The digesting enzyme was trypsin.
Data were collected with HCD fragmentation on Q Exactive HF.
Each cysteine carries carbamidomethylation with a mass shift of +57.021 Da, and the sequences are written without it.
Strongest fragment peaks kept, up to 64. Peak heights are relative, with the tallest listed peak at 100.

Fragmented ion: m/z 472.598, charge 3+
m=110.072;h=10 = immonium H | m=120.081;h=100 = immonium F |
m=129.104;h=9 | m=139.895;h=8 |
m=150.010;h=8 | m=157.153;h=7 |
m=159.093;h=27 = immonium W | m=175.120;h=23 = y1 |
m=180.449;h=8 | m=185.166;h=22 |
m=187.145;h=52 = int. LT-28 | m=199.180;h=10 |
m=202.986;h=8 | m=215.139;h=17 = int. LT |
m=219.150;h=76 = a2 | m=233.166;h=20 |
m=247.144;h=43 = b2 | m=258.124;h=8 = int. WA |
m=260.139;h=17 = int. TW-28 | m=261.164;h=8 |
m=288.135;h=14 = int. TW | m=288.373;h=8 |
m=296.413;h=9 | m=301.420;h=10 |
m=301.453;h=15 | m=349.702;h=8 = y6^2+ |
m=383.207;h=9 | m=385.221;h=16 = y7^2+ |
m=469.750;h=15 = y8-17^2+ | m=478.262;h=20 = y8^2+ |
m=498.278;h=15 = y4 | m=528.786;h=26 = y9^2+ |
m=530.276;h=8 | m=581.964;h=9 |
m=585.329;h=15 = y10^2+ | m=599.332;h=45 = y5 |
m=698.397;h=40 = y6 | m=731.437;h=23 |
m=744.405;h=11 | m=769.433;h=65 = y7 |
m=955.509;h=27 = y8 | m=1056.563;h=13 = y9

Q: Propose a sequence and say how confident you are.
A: VFLTWAVTHSVR (0.99)